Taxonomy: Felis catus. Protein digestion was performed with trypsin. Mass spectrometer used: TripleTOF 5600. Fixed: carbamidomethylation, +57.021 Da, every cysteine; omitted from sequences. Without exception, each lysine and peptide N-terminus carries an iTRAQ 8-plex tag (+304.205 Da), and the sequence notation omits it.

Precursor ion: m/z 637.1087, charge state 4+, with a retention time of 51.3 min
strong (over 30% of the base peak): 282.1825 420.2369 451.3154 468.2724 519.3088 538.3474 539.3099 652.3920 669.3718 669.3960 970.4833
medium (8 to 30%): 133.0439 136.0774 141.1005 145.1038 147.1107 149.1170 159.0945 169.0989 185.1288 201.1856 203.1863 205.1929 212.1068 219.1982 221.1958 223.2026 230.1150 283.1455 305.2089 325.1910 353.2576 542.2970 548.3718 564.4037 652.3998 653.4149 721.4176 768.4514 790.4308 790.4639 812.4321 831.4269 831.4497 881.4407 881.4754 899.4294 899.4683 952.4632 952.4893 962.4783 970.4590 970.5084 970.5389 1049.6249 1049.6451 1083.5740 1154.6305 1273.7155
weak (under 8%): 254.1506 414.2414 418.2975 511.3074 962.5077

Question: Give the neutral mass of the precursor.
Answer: 2544.406 Da. Working: subtract the proton mass 1.00728 from the m/z, then multiply by 4.

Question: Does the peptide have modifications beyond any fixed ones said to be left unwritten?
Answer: None.

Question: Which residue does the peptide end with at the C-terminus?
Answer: It is lysine (K).

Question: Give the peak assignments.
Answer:
133.04: immonium C(cam)
136.08: immonium Y
185.13: AI internal
305.21: whole tag
451.32: y1
468.27: b1
511.31: a2
538.35: y2
539.31: b2
652.39: y10-NH3²⁺
652.40: b3
669.40: y3
768.45: y4
812.43: b4
881.44: b5-H2O
899.47: b5
952.49: b6-H2O
970.51: b6
1049.62: y7
1083.57: b7
1154.63: b8

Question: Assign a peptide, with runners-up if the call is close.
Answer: YAICSALAASALPALVMSK
Match confidence: very high